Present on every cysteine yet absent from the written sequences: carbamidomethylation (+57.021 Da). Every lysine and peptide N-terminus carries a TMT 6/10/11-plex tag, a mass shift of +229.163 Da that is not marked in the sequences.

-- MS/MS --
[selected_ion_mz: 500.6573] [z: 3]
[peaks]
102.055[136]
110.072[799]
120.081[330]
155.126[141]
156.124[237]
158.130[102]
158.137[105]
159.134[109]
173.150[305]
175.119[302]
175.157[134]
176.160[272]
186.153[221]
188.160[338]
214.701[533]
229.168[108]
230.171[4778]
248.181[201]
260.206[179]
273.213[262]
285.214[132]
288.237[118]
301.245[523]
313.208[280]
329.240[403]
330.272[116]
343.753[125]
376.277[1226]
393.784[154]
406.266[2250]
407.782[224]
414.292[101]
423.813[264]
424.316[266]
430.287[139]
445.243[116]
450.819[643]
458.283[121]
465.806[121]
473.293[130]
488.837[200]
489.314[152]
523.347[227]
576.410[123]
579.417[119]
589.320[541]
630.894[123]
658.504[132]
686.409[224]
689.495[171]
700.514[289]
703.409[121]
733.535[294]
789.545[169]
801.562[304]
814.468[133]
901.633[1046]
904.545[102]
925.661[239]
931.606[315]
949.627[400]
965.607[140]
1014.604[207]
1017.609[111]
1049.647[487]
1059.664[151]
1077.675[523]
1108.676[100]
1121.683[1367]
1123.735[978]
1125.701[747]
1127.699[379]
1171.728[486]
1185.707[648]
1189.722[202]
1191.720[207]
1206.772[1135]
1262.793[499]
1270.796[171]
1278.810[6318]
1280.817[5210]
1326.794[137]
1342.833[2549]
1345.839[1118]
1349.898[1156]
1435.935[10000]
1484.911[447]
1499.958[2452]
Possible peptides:
* KVAGYFK - fairly high
Modified residues: only the fixed ones
Chemical formula: C64[13C]12H121N12[15N]3O15
Monoisotopic mass: 1498.9480 Da
Error: +1.4 ppm
Matched intensity: 17%
Bond coverage: 4 of 6
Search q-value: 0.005
Protein: Sterile alpha motif domain-containing protein 9 (SAMD9, Q5K651)
Location: 1295-1301
Protein's organism: Homo sapiens
Measured neutral mass: 1498.950 Da
Order not fixed by the main ion series: K1-V2, A3-G4
Peak annotations: whole tag 230.171, precursor 1499.958, y_1 376.277, imm F 120.081, y_2 523.347, b_4++ 407.782, y_3 686.409, b_5++ 489.314, y_5 814.468, a_2 658.504, b_2++ 343.753

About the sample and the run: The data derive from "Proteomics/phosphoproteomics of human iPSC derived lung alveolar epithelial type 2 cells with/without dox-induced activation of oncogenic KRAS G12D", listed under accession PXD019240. Taxonomy: Homo sapiens. Proteins were proteolysed with trypsin. Instrument = Q Exactive HF-X. Peaks come from MaxQuant's processed lists, in which most multiply charged fragments are given as 1+.